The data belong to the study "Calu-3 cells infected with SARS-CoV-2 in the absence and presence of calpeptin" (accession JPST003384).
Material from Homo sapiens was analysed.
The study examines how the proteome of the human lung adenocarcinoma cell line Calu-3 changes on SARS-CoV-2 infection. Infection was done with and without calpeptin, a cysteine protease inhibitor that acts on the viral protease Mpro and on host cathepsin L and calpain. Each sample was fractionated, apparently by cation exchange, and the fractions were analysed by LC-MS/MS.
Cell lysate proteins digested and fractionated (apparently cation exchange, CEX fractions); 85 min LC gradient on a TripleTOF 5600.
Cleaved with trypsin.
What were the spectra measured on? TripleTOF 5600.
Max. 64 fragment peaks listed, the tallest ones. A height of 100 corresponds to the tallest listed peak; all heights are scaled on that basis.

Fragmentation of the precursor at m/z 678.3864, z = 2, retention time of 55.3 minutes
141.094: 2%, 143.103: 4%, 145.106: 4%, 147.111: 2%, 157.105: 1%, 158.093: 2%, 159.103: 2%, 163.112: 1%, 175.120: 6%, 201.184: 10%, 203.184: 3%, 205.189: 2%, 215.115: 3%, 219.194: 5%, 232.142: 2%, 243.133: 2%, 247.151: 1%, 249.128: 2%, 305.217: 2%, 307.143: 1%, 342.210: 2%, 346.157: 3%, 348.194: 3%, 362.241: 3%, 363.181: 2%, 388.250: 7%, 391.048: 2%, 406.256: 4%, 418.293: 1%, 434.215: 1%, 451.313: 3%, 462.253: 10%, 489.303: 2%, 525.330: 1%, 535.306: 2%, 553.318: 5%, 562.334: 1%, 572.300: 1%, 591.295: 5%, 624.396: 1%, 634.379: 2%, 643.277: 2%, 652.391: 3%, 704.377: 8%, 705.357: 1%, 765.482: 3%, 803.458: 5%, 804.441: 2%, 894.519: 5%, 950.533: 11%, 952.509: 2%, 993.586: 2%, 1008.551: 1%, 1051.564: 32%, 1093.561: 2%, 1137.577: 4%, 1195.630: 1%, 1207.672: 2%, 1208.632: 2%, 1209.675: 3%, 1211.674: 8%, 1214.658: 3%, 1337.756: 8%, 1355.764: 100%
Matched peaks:
* 158.093 = y1-NH3
* 175.120 = y1
* 215.115 = y2-NH3
* 232.142 = y2
* 346.157 = y3-NH3
* 363.181 = y3
* 406.256 = b1
* 462.253 = y4
* 525.330 = a2
* 591.295 = y5
* 624.396 = a3
* 634.379 = b3-H2O
* 652.391 = b3
* 704.377 = y6
* 765.482 = b4
* 803.458 = y7
* 894.519 = b5
* 993.586 = b6
* 1355.764 = precursor
ID: (itraq8)-TFVLEVMGR
Confidence: almost certain
PTMs: an iTRAQ 8-plex tag on the N-terminus
Molecular formula: C54[13C]7H102N15[15N]O16S
Calculated mass: 1354.7586 Da
Mass error: -0.2 ppm
Backbone bonds with an ion: 8 of 8
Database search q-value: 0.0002
Measured neutral mass: 1354.758 Da